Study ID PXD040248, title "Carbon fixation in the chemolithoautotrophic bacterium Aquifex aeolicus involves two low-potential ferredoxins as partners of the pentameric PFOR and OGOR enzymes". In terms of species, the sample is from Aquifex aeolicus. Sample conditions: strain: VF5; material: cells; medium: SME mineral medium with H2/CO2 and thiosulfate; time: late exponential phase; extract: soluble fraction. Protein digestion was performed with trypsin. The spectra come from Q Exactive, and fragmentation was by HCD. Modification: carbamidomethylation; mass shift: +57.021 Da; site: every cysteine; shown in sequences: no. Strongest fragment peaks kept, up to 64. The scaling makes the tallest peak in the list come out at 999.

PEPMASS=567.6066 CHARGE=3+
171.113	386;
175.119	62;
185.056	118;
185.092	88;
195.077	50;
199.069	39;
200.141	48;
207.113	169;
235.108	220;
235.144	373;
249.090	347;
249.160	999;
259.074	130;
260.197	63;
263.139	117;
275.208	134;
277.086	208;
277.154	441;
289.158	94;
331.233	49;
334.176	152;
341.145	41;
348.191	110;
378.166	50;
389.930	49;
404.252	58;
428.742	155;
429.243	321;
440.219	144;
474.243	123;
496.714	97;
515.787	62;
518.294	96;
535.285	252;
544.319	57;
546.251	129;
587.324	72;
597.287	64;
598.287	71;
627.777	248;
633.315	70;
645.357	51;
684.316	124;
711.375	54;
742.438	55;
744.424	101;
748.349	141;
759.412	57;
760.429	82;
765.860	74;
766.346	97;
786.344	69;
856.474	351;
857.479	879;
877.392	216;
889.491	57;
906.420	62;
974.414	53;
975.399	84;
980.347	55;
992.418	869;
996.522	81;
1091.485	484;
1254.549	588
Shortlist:
- VAYIYVDEN[Deamidated]DNEKK: firm
Molecular formula: C75H113N17O28
Precursor mass error: +2.3 ppm
Explained intensity: 38%
Order taken from the database: V1-A2
Fragment assignments:
ion	m/z
b(2)	171.113
y(2)	275.208
b(3)	334.176
int. AYI	348.191
int. YVD	378.166
y(3)	404.252
int. YIY	440.219
y(8)++	496.714
y(4)	518.294
y(9)++	546.251
y(10)++	627.777
y(5)	633.315
y(11)++	684.316
y(6)	748.349
y(12)++	765.860
y(7)	877.392
y(8)-H2O	974.414
y(8)-NH3	975.399
y(8)	992.418
y(9)	1091.485
y(10)	1254.549